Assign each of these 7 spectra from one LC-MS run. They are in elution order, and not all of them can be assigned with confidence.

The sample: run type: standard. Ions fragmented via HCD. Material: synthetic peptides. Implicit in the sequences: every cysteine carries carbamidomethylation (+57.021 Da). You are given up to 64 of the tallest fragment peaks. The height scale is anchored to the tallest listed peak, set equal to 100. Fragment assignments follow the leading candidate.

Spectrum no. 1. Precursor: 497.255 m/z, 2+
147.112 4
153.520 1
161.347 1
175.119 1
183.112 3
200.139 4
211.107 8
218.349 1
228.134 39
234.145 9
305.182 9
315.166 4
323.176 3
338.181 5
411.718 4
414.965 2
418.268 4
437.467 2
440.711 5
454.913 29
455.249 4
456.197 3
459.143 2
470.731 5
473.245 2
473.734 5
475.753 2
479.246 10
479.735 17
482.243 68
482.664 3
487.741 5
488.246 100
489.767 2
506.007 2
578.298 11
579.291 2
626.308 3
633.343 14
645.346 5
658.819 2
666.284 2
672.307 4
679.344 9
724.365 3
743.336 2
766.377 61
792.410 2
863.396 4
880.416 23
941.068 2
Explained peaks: 147.112 y(1) +K, 234.145 y(2) +S, 305.182 y(3) +A, 418.268 y(4) +L, 578.298 y(5) +C, 679.344 y(6) +T, 766.377 y(7) +S, 880.416 y(8) +N, 440.711 y(8)^2+, 228.134 b(2) +LN, 315.166 b(3) +S, 863.396 y(8)-NH3, 211.107 b(2)-NH3, 672.307 b(6)-NH3, 743.336 b(7)-NH3, 200.139 a(2), 488.246 prec-H2O^2+
Possible identities:
1) LNSTCLASK (high, 99%)
Modifications: only the fixed ones; Matched intensity: 57%

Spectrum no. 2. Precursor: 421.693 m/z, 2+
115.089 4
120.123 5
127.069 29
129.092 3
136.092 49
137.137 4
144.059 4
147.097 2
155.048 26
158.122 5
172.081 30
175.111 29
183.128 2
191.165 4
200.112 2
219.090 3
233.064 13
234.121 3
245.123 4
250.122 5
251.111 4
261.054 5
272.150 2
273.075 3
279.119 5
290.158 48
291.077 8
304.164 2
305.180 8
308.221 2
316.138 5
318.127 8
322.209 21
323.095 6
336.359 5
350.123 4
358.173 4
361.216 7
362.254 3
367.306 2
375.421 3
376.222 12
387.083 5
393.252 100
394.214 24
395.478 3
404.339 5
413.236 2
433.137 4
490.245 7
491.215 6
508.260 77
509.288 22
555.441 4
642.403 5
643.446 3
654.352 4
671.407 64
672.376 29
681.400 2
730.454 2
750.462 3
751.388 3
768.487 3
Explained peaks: 508.260 y(4), 490.245 y(4)-H2O, 155.048 b(2)-NH3, 433.137 b(4)-NH3
Possible identities:
1) GNYDAFR (low, 60%)
2) another sequence or form (low, 40%)

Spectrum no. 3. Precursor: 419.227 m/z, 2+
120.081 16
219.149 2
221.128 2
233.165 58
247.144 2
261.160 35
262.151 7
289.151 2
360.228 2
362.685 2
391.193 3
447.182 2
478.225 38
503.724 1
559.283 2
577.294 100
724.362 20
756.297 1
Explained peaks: 262.151 y(2) +SR, 391.193 y(3) +E, 478.225 y(4) +S, 577.294 y(5) +V, 289.151 y(5)^2+, 724.362 y(6) +F, 362.685 y(6)^2+, 261.160 b(2) +LF, 360.228 b(3) +V, 559.283 y(5)-H2O, 233.165 a(2), 219.149 int FV-CO, 247.144 int FV, 120.081 imm(F)
Possible identities:
1) LFVSESR (high, 99%)
Modifications: none; Matched intensity: 98%

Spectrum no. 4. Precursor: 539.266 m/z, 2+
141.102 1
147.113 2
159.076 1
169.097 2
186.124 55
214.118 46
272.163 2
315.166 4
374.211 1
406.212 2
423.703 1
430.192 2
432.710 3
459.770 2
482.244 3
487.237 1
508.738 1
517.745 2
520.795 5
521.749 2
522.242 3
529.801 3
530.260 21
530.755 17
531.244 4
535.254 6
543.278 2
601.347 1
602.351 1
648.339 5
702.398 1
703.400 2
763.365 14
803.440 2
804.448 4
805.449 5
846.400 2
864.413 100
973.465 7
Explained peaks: 147.113 y(1) +K, 406.212 y(3) +CV, 535.254 y(4) +E, 648.339 y(5) +I, 763.365 y(6) +D, 864.413 y(7) +T, 432.710 y(7)^2+, 482.244 y(8)^2+ +V, 214.118 b(2) +NV, 315.166 b(3) +T, 430.192 b(4) +D, 543.278 b(5) +I, 846.400 y(7)-H2O, 423.703 y(7)-H2O^2+, 186.124 a(2), 530.260 prec-H2O^2+, 530.755 prec-NH3^2+
Possible identities:
1) NVTDIECVK (high, 99%)
Modifications: only the fixed ones; Matched intensity: 84%

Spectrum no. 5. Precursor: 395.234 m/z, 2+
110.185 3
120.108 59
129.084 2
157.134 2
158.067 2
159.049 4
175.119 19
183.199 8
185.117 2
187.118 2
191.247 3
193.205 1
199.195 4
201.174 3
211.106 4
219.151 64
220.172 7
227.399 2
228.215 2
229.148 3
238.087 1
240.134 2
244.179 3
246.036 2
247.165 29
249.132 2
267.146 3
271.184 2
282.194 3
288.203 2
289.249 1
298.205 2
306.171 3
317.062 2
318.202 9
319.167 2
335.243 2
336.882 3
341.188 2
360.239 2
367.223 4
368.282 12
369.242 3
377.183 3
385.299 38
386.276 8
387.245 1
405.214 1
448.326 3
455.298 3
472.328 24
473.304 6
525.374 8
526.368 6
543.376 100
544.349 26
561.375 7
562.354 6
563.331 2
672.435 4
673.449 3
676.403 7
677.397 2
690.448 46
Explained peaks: 175.119 y(1) +R, 288.203 y(2) +L, 405.214 b(4), 219.151 a(2)
Possible identities:
1) VFASPLR (fairly high, 85%)
2) another sequence or form (very low, 15%)
Modifications: none; Matched intensity: 14%

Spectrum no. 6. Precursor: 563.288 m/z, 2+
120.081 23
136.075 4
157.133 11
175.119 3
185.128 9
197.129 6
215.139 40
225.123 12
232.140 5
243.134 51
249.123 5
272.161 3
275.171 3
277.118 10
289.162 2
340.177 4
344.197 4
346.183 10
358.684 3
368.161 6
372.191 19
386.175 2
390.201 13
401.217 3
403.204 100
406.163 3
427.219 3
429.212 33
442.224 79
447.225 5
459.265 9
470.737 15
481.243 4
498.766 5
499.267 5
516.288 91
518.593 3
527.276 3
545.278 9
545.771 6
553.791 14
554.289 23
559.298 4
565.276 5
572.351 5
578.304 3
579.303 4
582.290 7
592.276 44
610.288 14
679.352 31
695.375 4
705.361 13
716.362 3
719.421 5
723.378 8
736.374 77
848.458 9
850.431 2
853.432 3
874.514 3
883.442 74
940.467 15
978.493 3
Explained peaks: 175.119 y(1) +R, 232.140 y(2) +G, 346.183 y(3) +N, 403.204 y(4) +G, 516.288 y(5) +L, 679.352 y(6) +Y, 340.177 y(6)^2+, 736.374 y(7) +G, 883.442 y(8) +F, 442.224 y(8)^2+, 498.766 y(9)^2+ +L, 243.134 b(2) +EL, 390.201 b(3) +F, 447.225 b(4) +G, 610.288 b(5) +Y, 386.175 y(4)-NH3, 225.123 b(2)-H2O, 372.191 b(3)-H2O, 429.212 b(4)-H2O, 592.276 b(5)-H2O, 705.361 b(6)-H2O, 215.139 a(2), 582.290 a(5), 368.161 int FGY, 481.243 int LFGY, 120.081 imm(F), 136.075 imm(Y), 499.267 y(9)^2+ 13C
Possible identities:
1) ELFGYLGNGR (high, 99%)
Modifications: none; Matched intensity: 78%

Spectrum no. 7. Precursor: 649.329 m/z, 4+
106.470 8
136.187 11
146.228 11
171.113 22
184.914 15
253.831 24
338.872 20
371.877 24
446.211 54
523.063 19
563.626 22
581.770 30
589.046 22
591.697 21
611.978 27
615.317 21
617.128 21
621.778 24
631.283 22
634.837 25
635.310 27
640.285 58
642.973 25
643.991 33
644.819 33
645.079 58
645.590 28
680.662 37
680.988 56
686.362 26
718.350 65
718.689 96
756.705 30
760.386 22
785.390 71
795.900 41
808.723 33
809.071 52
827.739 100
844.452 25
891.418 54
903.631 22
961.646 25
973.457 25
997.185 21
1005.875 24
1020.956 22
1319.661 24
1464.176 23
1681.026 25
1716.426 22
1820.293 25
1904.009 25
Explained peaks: 891.418 y(7), 446.211 y(7)^2+, 680.662 y(16)^3+, 718.350 y(17)^3+ +L, 589.046 y(19)^4+ +SL, 808.723 y(20)^3+ +A, 827.739 y(21)^3+ +G, 171.113 b(2) +IG, 795.900 b(14)^2+, 644.819 prec-H2O^4+, 645.079 prec-NH3^4+, 718.689 y(17)^3+ 13C
Possible identities:
1) IGASLLFVTEHCYVLPMSYTHR (fairly high, 90%)
Modifications: only the fixed ones; Matched intensity: 36%